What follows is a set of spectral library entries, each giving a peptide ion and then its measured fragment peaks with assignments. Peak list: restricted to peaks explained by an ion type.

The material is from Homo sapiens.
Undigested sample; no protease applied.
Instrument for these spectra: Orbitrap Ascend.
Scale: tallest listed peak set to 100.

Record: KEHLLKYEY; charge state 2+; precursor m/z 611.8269
<peaks>
110.071;11 H immonium
136.075;14 Y immonium
182.081;11 y1
240.134;6 b2-H2O
258.144;3 b2
293.114;15 y2-H2O
483.260;6 y7 2+
602.290;6 y4
602.821;6 parent-H2O 2+
621.372;5 b5
715.363;7 y5
912.529;6 b7
1041.573;19 b8
1222.648;100 parent
</peaks>
Certainty: near certain, 99%

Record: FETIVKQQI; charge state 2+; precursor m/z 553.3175
<peaks>
120.081;76 F immonium
132.102;4 y1
187.144;23 internal-TI-CO
197.128;7 internal-TI-H2O
215.139;7 internal-TI
228.171;17 internal-VK
242.150;9 y2-H2O
243.134;7 y2-NH3
249.124;100 a2
257.124;3 internal-QQ
257.161;4 internal-KQ
277.119;66 b2
314.208;5 internal-TIV
356.230;6 internal-VKQ
360.156;22 b3-H2O
370.209;10 y3-H2O
371.192;11 y3-NH3
378.166;27 b3
385.221;4 internal-KQQ
388.219;9 y3
442.303;5 internal-TIVK
469.316;5 internal-IVKQ
473.240;10 b4-H2O
484.288;6 internal-VKQQ
491.251;3 b4
499.288;8 y4-NH3
516.315;40 y4
572.308;4 b5-H2O
598.357;16 y5-NH3
615.383;69 y5
711.444;4 y6-NH3
728.468;25 y6
812.486;19 y7-NH3
828.465;6 b7-H2O
829.517;91 y7
846.474;12 b7
940.550;5 y8-H2O
956.518;6 b8-H2O
958.562;10 y8
974.538;5 b8
</peaks>
Certainty: near certain, 99%

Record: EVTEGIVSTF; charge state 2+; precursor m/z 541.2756
<peaks>
120.081;100 F immonium
161.092;17 internal-ST-CO
166.087;74 y1
189.087;23 internal-ST
201.123;50 a2
203.103;13 internal-TE-CO
211.108;11 b2-H2O
213.087;12 internal-TE-H2O
229.119;15 b2
231.098;26 internal-TE
249.124;31 y2-H2O
267.134;74 y2
288.119;29 internal-TEG
300.156;8 internal-EGI
312.156;24 b3-H2O
336.156;15 y3-H2O
354.166;7 y3
399.224;11 internal-EGIV
401.205;19 internal-TEGI
453.235;8 y4
459.212;7 b4
498.221;21 b5-H2O
516.227;14 b5
601.319;21 a6
611.304;34 b6-H2O
629.313;40 b6
710.370;8 b7-H2O
728.388;13 b7
</peaks>
Certainty: near certain, 99%